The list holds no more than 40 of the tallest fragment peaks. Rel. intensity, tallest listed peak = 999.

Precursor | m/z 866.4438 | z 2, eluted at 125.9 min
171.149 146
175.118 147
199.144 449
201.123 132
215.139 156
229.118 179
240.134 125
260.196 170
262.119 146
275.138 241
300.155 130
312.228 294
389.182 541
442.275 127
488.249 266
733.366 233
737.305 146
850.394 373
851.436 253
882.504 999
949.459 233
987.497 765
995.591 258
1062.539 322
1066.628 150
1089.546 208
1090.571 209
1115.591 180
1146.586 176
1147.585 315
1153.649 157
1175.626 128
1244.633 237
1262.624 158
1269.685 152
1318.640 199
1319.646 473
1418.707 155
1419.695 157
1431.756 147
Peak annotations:
260.20 → y2 +LK
987.50 → y9
1115.59 → y10 +K
1244.63 → y11 +E
275.14 → b2 +[+27.9949]-VF
389.18 → b3 +N
488.25 → b4 +V
Possible identities:
1) [+27.9949]-VFNVEKPEDAESVLK (confidence 0.40)
2) other (confidence 0.60)

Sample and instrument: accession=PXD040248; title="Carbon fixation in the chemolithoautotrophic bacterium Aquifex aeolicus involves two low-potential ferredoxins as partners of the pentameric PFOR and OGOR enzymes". The specimen is from Aquifex aeolicus. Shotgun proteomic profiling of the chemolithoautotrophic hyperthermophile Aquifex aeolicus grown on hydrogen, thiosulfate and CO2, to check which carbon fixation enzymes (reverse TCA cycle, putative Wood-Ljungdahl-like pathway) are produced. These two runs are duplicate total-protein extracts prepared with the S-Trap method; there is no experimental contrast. Conditions of this sample: strain: VF5; material: cells; medium: SME mineral medium with thiosulfate under H2/CO2; time: late exponential phase; extract: total protein extract (5% SDS), S-Trap digestion. Digested with trypsin. Fragment spectra were generated by HCD and measured on Q Exactive.